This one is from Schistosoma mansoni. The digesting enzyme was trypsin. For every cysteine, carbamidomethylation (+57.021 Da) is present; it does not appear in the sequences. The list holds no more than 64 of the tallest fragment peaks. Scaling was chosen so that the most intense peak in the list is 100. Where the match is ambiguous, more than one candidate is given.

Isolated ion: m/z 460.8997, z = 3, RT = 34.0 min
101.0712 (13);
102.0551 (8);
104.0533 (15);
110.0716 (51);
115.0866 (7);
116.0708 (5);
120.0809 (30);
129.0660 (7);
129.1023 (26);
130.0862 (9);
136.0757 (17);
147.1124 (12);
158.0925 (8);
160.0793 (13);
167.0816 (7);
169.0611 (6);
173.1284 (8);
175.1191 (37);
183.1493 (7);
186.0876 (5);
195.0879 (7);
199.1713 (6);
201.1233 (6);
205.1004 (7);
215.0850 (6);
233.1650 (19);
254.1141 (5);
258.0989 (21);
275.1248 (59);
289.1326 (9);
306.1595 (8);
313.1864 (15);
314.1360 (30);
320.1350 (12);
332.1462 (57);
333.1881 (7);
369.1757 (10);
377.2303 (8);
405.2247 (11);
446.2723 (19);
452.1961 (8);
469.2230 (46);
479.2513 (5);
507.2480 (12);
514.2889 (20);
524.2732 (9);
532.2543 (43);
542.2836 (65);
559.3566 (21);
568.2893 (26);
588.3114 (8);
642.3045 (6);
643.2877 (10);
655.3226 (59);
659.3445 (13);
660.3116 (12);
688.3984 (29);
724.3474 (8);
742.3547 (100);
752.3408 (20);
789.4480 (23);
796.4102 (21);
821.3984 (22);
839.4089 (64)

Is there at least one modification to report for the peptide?
Nope.

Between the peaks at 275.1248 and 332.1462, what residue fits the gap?
Here the gap is 57.0214, a match for glycine (G) with its residue mass of 57.0215.

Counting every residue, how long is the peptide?
It contains 12 residues.

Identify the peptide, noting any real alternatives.
1. HHGPLPSSVYMR, 99%

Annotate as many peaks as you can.
* 104.0533 = immonium M
* 110.0716 = immonium H
* 136.0757 = immonium Y
* 158.0925 = y1-NH3
* 175.1191 = y1
* 195.0879 = internal HG
* 275.1248 = b2
* 289.1326 = y2-NH3
* 306.1595 = y2
* 314.1360 = b3-H2O
* 332.1462 = b3
* 405.2247 = internal HGPL
* 452.1961 = y3-NH3
* 469.2230 = y3
* 514.2889 = a5
* 524.2732 = b5-H2O
* 542.2836 = b5
* 568.2893 = y4
* 655.3226 = y5
* 724.3474 = y6-H2O
* 742.3547 = y6
* 821.3984 = y7-H2O
* 839.4089 = y7

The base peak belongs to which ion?
m/z 742.3547 is assigned as y6, that is, the last 6 residues (SSVYMR), charge 1+.

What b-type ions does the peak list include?
b2, b3 and b5.

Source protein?
Large ribosomal subunit protein eL21 (A0A5K4FC99), residues 21 to 32; the same sequence is also encoded elsewhere (other genes: 2).

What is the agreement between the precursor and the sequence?
Compared with the calculated m/z (460.8996), the error amounts to +0.3 ppm.